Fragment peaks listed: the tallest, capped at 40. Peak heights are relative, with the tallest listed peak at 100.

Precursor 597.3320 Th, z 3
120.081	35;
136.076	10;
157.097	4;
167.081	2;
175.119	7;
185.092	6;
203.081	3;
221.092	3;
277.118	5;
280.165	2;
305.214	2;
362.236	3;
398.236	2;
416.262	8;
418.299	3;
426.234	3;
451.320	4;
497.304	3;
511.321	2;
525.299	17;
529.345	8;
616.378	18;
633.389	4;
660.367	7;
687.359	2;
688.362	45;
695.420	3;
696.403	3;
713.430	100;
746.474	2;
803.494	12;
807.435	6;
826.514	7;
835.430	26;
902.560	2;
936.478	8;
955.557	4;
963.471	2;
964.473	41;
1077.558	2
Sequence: (+304.21)-GYYFEIPSIGAIR
Confidence: high, 99%
Could also be: none close
Mods: a TMTpro tag on the N-terminus
Molecular formula: C79[13C]7H129N17[15N]2O22
Calculated mass: 1788.9735 Da
Matched intensity: 90%
Source protein: Voltage-dependent calcium channel subunit alpha-2/delta-2 (Cacna2d2, Q8CFG6)
Species: Rattus norvegicus
Observed mass: 1788.974 Da
Order taken from the database: G10-I12
Peaks accounted for:
120.081	35 "F immonium";
136.076	10 "Y immonium";
157.097	4 "int. PS-CO";
167.081	2 "int. PS-H2O";
175.119	7 "y1";
185.092	6 "int. PS";
203.081	3 "?";
221.092	3 "?";
277.118	5 "int. FE";
280.165	2 "?";
305.214	2 "tag ion";
362.236	3 "b1";
398.236	2 "?";
416.262	8 "y4";
418.299	3 "?";
426.234	3 "int. PSIGA";
451.320	4 "?";
497.304	3 "a2";
511.321	2 "?";
525.299	17 "b2";
529.345	8 "y5";
616.378	18 "y6";
633.389	4 "?";
660.367	7 "a3";
687.359	2 "?";
688.362	45 "b3";
695.420	3 "y7-H2O";
696.403	3 "y7-NH3";
713.430	100 "y7";
746.474	2 "?";
803.494	12 "?";
807.435	6 "a4";
826.514	7 "y8";
835.430	26 "b4";
902.560	2 "?";
936.478	8 "a5";
955.557	4 "y9";
963.471	2 "?";
964.473	41 "b5";
1077.558	2 "b6"

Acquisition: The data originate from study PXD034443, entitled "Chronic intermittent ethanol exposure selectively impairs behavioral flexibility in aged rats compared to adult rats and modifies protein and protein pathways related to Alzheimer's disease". This one is from Rattus norvegicus. Recorded for this sample: material: hippocampus; time: young adult (8 weeks old at start); tmt mix: ethanol gavage and water gavage rats; fraction: 12. Cleaved with trypsin. MS used: Q Exactive HF.